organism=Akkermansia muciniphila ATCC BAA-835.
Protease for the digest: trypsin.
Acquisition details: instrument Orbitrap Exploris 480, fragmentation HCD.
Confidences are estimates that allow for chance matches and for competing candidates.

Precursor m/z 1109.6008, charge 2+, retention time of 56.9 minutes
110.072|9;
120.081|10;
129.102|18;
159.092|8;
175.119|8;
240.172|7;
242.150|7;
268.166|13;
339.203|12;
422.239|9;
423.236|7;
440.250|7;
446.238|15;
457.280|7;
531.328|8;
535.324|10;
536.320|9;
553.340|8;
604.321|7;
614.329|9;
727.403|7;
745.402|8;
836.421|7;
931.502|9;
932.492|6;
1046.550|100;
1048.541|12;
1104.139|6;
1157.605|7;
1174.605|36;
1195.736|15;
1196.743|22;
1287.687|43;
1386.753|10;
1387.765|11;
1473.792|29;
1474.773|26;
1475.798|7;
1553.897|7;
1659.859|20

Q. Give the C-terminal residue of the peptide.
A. R, that is, arginine.

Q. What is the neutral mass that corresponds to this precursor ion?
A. First m/z − 1.00728, then × 2: 2217.187 Da.

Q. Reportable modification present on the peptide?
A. No reportable modification.

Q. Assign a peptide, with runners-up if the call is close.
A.
- LAGFGLWSVLQPICMSLNIR | 98%

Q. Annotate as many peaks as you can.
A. y9 at 1046.550, y11 at 1287.687, y10 at 1174.605, y13 at 1473.792, y14 at 1659.859, b5 at 446.238, internal-LQP at 339.203, y12 M+1 at 1387.765, Imm-F at 120.081, y12 at 1386.753, b9 at 931.502, b7 at 745.402, y1 at 175.119, Imm-W at 159.092, b3 at 242.150, y7 at 836.421

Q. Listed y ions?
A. y1, y7, y9, y10, y11, y12, y13 and y14.